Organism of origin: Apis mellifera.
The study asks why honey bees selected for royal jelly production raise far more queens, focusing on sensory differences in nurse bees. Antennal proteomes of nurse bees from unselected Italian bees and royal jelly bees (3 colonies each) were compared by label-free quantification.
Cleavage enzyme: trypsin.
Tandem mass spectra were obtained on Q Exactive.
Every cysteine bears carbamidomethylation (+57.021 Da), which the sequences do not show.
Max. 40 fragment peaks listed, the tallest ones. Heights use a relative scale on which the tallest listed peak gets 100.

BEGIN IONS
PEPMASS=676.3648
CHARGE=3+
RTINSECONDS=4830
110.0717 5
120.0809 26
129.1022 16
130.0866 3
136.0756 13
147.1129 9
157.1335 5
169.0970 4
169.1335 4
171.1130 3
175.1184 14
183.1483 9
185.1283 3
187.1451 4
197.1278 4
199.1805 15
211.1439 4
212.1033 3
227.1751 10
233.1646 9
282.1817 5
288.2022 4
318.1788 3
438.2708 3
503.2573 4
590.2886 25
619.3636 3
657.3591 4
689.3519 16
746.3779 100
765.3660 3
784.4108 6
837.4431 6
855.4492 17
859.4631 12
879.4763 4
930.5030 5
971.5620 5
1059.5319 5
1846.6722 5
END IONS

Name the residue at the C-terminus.
Arginine, written R.

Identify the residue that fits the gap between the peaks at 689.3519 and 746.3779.
The gap equals 57.0260 and corresponds to glycine (G), which has a residue mass of 57.0215.

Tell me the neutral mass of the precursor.
2026.073 Da = 3 × (m/z − 1.00728).

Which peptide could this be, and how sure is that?
LIGTAEAQALEAIGVSEAQR
Assignment confidence: almost certain

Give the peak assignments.
  157.1335 internal AL-CO
  171.1130 internal IG
  175.1184 y1
  185.1283 internal AL
  199.1805 a2
  227.1751 b2
  438.2708 b5-H2O
  503.2573 y4
  590.2886 y5
  689.3519 y6
  746.3779 y7
  784.4108 b8
  837.4431 b9-H2O
  855.4492 b9
  859.4631 y8
  930.5030 y9
  1059.5319 y10

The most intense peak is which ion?
The ion at m/z 746.3779 is y7, corresponding to the last 7 residues (GVSEAQR), charge 1+.